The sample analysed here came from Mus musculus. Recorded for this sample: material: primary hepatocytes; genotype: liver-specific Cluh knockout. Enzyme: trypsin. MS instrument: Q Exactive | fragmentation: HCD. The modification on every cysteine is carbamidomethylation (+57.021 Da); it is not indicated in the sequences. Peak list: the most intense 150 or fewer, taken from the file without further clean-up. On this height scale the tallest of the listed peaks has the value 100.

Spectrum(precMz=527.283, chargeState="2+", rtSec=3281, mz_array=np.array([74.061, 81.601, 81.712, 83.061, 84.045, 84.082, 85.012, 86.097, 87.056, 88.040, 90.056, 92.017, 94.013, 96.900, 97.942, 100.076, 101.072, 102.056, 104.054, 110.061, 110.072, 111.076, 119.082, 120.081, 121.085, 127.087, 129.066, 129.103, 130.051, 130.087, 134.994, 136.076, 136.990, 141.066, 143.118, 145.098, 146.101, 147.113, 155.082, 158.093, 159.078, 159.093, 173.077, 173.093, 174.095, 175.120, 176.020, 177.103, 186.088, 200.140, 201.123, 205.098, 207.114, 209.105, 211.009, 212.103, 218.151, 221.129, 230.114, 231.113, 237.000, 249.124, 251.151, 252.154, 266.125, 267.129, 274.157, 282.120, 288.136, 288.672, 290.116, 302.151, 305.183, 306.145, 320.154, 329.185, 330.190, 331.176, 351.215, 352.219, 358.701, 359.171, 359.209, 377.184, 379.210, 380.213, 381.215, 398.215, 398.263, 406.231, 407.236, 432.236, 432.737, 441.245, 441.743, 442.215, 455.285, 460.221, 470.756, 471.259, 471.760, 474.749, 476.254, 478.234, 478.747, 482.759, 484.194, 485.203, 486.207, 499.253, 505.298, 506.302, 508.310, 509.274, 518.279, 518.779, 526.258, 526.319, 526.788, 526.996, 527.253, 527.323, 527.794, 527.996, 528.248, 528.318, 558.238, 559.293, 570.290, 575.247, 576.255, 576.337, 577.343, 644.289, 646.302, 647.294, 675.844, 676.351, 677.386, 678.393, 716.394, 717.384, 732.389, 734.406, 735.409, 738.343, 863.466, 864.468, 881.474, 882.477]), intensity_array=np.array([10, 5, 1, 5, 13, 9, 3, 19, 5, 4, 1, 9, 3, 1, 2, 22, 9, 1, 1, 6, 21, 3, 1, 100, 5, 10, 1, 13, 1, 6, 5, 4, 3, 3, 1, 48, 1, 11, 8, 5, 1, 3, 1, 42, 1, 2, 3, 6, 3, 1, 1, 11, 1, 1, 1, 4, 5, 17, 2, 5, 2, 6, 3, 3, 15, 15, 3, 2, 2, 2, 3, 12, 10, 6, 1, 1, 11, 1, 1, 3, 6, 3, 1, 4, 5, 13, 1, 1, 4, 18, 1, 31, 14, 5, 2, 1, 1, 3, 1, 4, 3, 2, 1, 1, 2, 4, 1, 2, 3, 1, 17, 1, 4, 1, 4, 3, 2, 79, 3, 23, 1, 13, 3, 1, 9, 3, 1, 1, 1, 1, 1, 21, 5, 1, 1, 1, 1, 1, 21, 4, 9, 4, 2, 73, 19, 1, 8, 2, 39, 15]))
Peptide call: ATFGTAVTSAK
Match probability: 0.99
Modifications: none | Molecular formula: C46H76N12O16 | Theoretical neutral mass: 1052.5502 Da | Explained intensity: 61% | Cleavages seen: 9 of 10 | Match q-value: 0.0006 | Taxon: Mus musculus | Precursor neutral mass: 1052.551 Da | Cleavage: one end was not made by the enzyme | Order taken from the database: A1-T2
Labelled peaks: y(1) = 147.113; y(2) = 218.151; y(3) = 305.183; y(4) = 406.231; y(5) = 505.298; y(6) = 576.337; y(6)++ = 288.672; y(7) = 677.386; y(8) = 734.406; y(9) = 881.474; y(9)++ = 441.245; b(2) = 173.093; b(4) = 377.184; b(5) = 478.234; y(1)-H2O = 129.103; y(1)-NH3 = 130.087; y(2)-H2O = 200.140; y(2)-NH3 = 201.123; y(7)-H2O++ = 330.190; y(8)-H2O = 716.394; y(8)-NH3 = 717.384; y(8)-H2O++ = 358.701; y(9)-H2O = 863.466; y(9)-H2O++ = 432.236; y(10)-H2O++ = 482.759; b(2)-H2O = 155.082; b(3)-H2O = 302.151; b(4)-H2O = 359.171; b(5)-H2O = 460.221; a(2) = 145.098; precursor-H2O++ = 518.279; internal GT-H2O = 141.066; internal GT = 159.078; internal FG-CO = 177.103; internal FG = 205.098; internal GTA-H2O = 212.103; internal TF-CO = 221.129; internal GTA = 230.114; internal TF-H2O = 231.113; internal TF = 249.124; internal TFG-H2O = 288.136; internal TFG = 306.145; internal GTAV = 329.185; imm(T) = 74.061; imm(K-NH3) = 84.082; imm(F) = 120.081; imm(F) isotope = 121.085; a(2) isotope = 146.101; b(2) isotope = 174.095; y(4) isotope = 407.236; y(9)-H2O++ isotope = 432.737; y(9)++ isotope = 441.743; y(5) isotope = 506.302; precursor-H2O++ isotope = 518.779; y(6) isotope = 577.343; y(7) isotope = 678.393; y(8) isotope = 735.409; y(9)-H2O isotope = 864.468; y(9) isotope = 882.477